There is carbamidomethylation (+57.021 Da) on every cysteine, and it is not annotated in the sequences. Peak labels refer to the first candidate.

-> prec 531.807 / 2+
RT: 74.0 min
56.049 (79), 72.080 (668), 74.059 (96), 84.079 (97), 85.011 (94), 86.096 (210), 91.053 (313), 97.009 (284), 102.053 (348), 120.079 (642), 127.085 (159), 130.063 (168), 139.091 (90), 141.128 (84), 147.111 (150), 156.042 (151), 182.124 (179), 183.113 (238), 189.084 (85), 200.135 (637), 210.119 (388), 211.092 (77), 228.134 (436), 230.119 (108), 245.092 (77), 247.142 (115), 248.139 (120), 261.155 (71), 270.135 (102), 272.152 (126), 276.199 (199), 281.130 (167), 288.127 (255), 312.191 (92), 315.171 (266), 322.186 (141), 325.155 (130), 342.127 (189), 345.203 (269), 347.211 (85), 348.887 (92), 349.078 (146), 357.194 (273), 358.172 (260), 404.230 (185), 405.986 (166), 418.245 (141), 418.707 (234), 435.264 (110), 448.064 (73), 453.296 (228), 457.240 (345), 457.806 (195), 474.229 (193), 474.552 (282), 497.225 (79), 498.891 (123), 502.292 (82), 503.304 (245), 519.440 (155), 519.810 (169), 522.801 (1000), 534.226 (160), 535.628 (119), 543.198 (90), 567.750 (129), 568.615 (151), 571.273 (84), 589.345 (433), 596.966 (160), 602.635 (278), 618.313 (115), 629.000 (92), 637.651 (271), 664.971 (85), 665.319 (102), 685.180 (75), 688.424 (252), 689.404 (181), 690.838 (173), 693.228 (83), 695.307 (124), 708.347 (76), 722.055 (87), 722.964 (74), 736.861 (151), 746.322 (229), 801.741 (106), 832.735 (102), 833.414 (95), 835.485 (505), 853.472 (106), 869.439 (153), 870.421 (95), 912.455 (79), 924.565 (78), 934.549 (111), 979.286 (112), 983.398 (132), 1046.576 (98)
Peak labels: 589.345 -> y5+; 835.485 -> y7+ +FV; 418.245 -> y7++; 934.549 -> y8+ +V; 228.134 -> b2+ +QV; 357.194 -> b3-H2O+; 358.172 -> b3-NH3+; 457.240 -> b4-NH3+; 347.211 -> a3+; 522.801 -> p-H2O++; 72.080 -> V immonium; 86.096 -> L/I immonium; 120.079 -> F immonium
Candidates:
1. QVFVGPFLR: 95%
Mods: none | Matched intensity: 28% | Bonds covered: 3 of 8 | Neutral mass: 1061.599 Da

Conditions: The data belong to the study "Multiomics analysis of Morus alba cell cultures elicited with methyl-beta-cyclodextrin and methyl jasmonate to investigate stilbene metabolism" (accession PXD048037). This one is from Morus alba. The sample: material: suspension culture cells; extract: total protein, phenol extraction, tryptic digest. The peptides result from digestion with trypsin. The instrument in this experiment was 6550 iFunnel Q-TOF LC/MS; ions were fragmented by CID.